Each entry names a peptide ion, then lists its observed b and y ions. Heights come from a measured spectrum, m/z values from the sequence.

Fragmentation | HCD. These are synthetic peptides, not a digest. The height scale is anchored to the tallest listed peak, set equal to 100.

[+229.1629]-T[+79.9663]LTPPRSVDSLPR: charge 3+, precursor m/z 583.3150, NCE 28
175.119 (7) <y1>, 272.172 (4) <y2>, 411.184 (9) <b1>, 472.288 (41) <y4>, 488.265 (2) <b6++>, 524.268 (4) <b2>
562.315 (100) <y10++>, 587.315 (4) <y5>, 612.838 (7) <y11++>, 625.316 (12) <b3>, 638.829 (17) <b9++>, 669.380 (14) <y12++>
682.345 (3) <b10++>, 773.415 (5) <y7>

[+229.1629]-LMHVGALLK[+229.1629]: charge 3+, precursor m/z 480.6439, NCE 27
245.184 (1) <y2++>, 301.726 (2) <y3++>, 306.180 (68) <b3++>, 343.254 (2) <b1>, 355.715 (27) <b4++>, 376.276 (50) <y1>
384.225 (56) <b5++>, 415.289 (5) <y6++>, 419.744 (100) <b6++>, 474.295 (19) <b2>, 476.286 (53) <b7++>, 483.819 (1) <y7++>
489.360 (72) <y2>, 532.828 (10) <b8++>, 602.444 (27) <y3>, 611.354 (47) <b3>, 673.481 (12) <y4>, 710.422 (2) <b4>
730.502 (46) <y5>, 829.571 (3) <y6>, 838.481 (2) <b6>

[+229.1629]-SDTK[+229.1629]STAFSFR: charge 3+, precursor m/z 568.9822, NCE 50
175.119 (100) <y1>, 317.202 (19) <b1>, 322.187 (18) <y2>, 409.219 (13) <y3>, 432.229 (73) <b2>, 445.771 (18) <b4++>
489.287 (17) <b5++>, 533.277 (20) <b3>, 539.811 (23) <b6++>, 556.288 (11) <y4>, 575.329 (10) <b7++>, 627.325 (14) <y5>
637.359 (1) <y9++>, 728.373 (9) <y6>, 815.405 (13) <y7>

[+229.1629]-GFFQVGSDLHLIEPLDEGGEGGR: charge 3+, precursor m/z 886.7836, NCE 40
175.119 (14) <y1>, 287.192 (7) <b1>, 289.162 (16) <y3>, 331.149 (2) <y7++>, 418.204 (2) <y4>, 434.260 (15) <b2>
475.226 (2) <y5>, 532.247 (20) <y6>, 581.328 (19) <b3>, 659.343 (16) <b10++>, 661.290 (42) <y7>, 709.387 (56) <b4>
715.885 (5) <b11++>, 776.317 (8) <y8>, 808.456 (22) <b5>, 865.477 (8) <b6>, 889.401 (3) <y9>, 952.509 (4) <b7>
986.454 (55) <y10>, 1067.536 (100) <b8>, 1115.496 (18) <y11>, 1180.620 (46) <b9>, 1228.580 (29) <y12>, 1317.679 (3) <b10>
1341.664 (19) <y13>

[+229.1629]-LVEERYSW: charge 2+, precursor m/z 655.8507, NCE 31
205.097 (34) <y1>, 292.129 (41) <y2>, 343.254 (55) <b1>, 428.758 (60) <b5++>, 442.323 (43) <b2>, 510.290 (14) <b6++>
553.806 (54) <b7++>, 571.365 (96) <b3>, 611.294 (30) <y4>, 700.408 (41) <b4>, 740.336 (100) <y5>, 869.379 (32) <y6>
968.447 (92) <y7>

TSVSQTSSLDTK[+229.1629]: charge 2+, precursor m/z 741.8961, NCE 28
189.087 (18) <b2>, 288.155 (18) <b3>, 375.187 (18) <b4>, 376.276 (45) <y1>, 477.323 (64) <y2>, 503.246 (18) <b5>
592.350 (100) <y3>, 598.322 (18) <y9++>, 604.294 (9) <b6>, 647.856 (27) <y10++>, 705.434 (45) <y4>, 792.466 (73) <y5>
879.498 (91) <y6>, 980.546 (100) <y7>, 1108.605 (18) <y8>, 1195.637 (27) <y9>

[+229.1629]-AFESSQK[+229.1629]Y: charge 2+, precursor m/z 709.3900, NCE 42
182.081 (4) <y1>, 301.207 (100) <b1>, 448.276 (54) <b2>, 539.339 (44) <y2>, 577.318 (77) <b3>, 618.853 (8) <b7++>
664.350 (51) <b4>, 667.398 (21) <y3>, 751.382 (31) <b5>, 754.430 (26) <y4>, 841.462 (34) <y5>, 879.441 (33) <b6>
970.504 (18) <y6>, 1117.573 (17) <y7>

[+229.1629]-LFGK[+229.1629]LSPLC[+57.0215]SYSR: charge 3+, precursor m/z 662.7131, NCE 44
175.119 (100) <y1>, 262.151 (11) <y2>, 343.254 (81) <b1>, 425.214 (5) <y3>, 452.805 (36) <b4++>, 490.323 (27) <b2>
509.347 (22) <b5++>, 512.246 (15) <y4>, 547.344 (12) <b3>, 552.863 (52) <b6++>, 657.931 (12) <b8++>, 672.277 (14) <y5>
737.946 (5) <b9++>, 785.361 (4) <y6>, 882.414 (27) <y7>, 904.602 (6) <b4>, 969.446 (21) <y8>, 1082.530 (13) <y9>

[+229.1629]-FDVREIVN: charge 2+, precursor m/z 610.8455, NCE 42
133.061 (13) <y1>, 232.129 (7) <y2>, 374.221 (26) <b4++>, 377.239 (12) <b1>, 438.742 (30) <b5++>, 492.266 (100) <b2>
495.285 (17) <b6++>, 544.819 (9) <b7++>, 591.334 (20) <b3>, 729.425 (46) <y6>, 876.478 (3) <b5>

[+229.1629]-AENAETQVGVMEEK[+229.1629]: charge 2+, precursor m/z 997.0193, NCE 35
301.207 (50) <b1>, 376.276 (100) <y1>, 430.250 (62) <b2>, 505.318 (61) <y2>, 544.293 (53) <b3>, 615.330 (45) <b4>
634.361 (40) <y3>, 744.373 (75) <b5>, 765.401 (60) <y4>, 845.420 (36) <b6>, 864.470 (16) <y5>, 921.491 (98) <y6>
973.479 (66) <b7>, 1020.560 (35) <y7>, 1072.547 (43) <b8>, 1129.569 (28) <b9>, 1148.618 (17) <y8>, 1228.637 (24) <b10>
1249.666 (29) <y9>, 1378.708 (12) <y10>, 1449.746 (7) <y11>, 1488.720 (7) <b12>, 1563.789 (6) <y12>, 1617.763 (4) <b13>

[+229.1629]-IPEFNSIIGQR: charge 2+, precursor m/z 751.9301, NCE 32
175.119 (5) <y1>, 343.254 (67) <b1>, 360.199 (3) <y3>, 473.283 (2) <y4>, 569.350 (4) <b3>, 580.807 (5) <y10++>
586.367 (1) <y5>, 673.399 (2) <y6>, 716.418 (2) <b4>, 787.442 (2) <y7>, 830.461 (2) <b5>, 917.493 (4) <b6>
934.510 (7) <y8>, 1030.577 (5) <b7>, 1063.553 (2) <y9>, 1160.606 (100) <y10>, 1200.683 (1) <b9>, 1328.741 (3) <b10>

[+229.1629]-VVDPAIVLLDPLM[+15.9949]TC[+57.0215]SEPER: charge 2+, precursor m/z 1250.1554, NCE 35
175.119 (5) <y1>, 329.239 (24) <b1>, 401.214 (10) <y3>, 428.307 (16) <b2>, 530.257 (1) <y4>, 543.334 (100) <b3>
617.289 (2) <y5>, 640.387 (2) <b4>, 711.424 (13) <b5>, 777.320 (3) <y6>, 824.508 (17) <b6>, 878.367 (3) <y7>
923.576 (14) <b7>, 1036.660 (9) <b8>, 1149.745 (6) <b9>, 1235.539 (27) <y10>, 1264.771 (27) <b10>, 1350.566 (3) <y11>
1463.651 (2) <y12>, 1576.734 (2) <y13>, 1675.803 (2) <y14>, 1956.977 (6) <y17>